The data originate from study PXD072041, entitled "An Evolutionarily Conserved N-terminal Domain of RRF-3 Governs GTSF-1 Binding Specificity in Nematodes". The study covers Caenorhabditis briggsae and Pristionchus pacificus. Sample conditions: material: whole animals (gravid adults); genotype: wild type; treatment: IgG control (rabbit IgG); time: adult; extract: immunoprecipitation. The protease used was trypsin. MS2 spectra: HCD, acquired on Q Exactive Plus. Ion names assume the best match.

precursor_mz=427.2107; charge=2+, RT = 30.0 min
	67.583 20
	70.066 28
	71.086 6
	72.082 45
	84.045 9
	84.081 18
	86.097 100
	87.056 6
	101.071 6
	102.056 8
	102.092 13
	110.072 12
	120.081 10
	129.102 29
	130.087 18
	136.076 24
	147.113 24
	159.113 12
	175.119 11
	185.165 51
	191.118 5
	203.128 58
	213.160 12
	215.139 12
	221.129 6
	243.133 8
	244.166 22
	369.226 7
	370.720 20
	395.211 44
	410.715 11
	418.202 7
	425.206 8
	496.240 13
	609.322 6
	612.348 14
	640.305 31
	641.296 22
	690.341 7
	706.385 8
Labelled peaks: 70.07 = immonium P | 84.08 = immonium K-NH3 | 86.10 = immonium L/I | 129.10 = y1-H2O | 130.09 = y1-NH3 | 136.08 = immonium Y | 147.11 = y1 | 395.21 = p-CH4SO(2+) | 418.20 = p-H2O(2+) | 425.21 = y3 | 496.24 = y4 | 609.32 = y5 | 706.39 = y6
Call: M[Oxidation]PLAYDK (0.99)
Calculated monoisotopic mass: 852.4051 Da; Bond coverage: 5 of 6; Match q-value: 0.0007; Source protein: acid phosphatase (WBGene00093585, A0A2A6CEC8); Taxon: Pristionchus pacificus; Observed mass: 852.407 Da; Residues the ladder does not order: Y5-D6